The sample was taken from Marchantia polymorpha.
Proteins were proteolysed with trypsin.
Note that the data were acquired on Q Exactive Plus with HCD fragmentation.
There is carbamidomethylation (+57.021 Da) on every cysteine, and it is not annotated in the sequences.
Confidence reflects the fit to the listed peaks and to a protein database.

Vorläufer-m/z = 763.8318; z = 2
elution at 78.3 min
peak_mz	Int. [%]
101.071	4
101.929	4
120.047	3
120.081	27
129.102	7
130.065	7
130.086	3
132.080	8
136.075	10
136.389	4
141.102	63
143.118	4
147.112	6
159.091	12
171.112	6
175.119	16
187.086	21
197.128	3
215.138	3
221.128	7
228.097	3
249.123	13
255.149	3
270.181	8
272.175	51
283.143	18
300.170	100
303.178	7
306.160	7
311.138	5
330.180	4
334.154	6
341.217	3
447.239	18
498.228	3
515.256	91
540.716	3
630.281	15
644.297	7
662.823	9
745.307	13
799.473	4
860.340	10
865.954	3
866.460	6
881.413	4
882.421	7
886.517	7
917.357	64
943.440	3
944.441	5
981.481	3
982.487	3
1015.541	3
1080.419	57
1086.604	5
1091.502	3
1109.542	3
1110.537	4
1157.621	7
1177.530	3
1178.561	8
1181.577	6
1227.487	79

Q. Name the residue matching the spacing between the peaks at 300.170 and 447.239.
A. With a residue mass of 147.068, phenylalanine (F) matches the gap of 147.069.

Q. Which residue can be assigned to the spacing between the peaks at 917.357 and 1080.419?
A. Observed 163.062, residue mass 163.063, matched to tyrosine (Y).

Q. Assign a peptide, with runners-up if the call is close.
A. LWFYGDDDPNER
Confidence in the match: confident

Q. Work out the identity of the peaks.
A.
* 300.17 = b2+
* 515.26 = y4+
* 1227.49 = y10+
* 917.36 = y8+
* 1080.42 = y9+
* 272.18 = a2+
* 120.08 = immonium F
* 283.14 = internal FY-CO
* 447.24 = b3+
* 175.12 = y1+
* 630.28 = y5+
* 745.31 = y6+
* 159.09 = immonium W
* 136.08 = immonium Y
* 860.34 = y7+
* 306.16 = internal WF-CO
* 334.15 = internal WF
* 311.14 = internal FY
* 540.72 = y9++
* 498.23 = y4-NH3+

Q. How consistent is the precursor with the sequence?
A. Since the calculated m/z is 763.8310, the error works out to +1.1 ppm.

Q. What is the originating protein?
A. Peptidase M16C associated domain-containing protein (Mp_4g12970, A0AAF6B9C8), residues 329 to 340; it is shared, with other genes numbering 3.

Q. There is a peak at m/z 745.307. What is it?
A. The peak at m/z 745.307 is y6+: the last 6 residues (DDPNER), charge 1+.

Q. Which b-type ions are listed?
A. b2 and b3.